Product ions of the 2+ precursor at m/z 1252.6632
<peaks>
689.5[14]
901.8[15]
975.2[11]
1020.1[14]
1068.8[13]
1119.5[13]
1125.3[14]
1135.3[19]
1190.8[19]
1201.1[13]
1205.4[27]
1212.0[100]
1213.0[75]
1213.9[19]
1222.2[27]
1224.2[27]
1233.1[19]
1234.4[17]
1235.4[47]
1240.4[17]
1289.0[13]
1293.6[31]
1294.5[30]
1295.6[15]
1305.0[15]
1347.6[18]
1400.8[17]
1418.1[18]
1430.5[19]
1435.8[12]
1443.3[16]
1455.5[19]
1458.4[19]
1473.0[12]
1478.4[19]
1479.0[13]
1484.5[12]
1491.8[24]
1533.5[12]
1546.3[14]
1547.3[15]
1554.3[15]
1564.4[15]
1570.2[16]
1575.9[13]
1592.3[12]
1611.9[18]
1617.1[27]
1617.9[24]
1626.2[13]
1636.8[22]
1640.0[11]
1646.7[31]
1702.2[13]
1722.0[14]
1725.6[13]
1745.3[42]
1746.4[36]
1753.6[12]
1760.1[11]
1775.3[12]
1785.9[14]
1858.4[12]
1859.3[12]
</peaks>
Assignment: YAQNGIIGAAQLQQFLVEVQGEK (fairly confident, 90%)
Elemental formula: C112H178N30O35; Theoretical neutral mass: 2503.3071 Da; Precursor mass error: +1.9 ppm; Order taken from the database: Y1-I6, G8-A9, Q13-F15, L16-V17, E18-K23
Identified fragments: 689.5 y6, 901.8 y8, 1305.0 y11, 1418.1 y12, 1546.3 y13, 1547.3 y13 13C, 1617.1 y14, 1745.3 y16, 1746.4 y16 13C, 1858.4 y17, 1859.3 y17 13C

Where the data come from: Organism: Selaginella moellendorffii. The digestion used trypsin. Instrument for these spectra: Orbitrap Fusion Lumos. Fragments were measured at unit resolution, so match them within 0.5 m/z.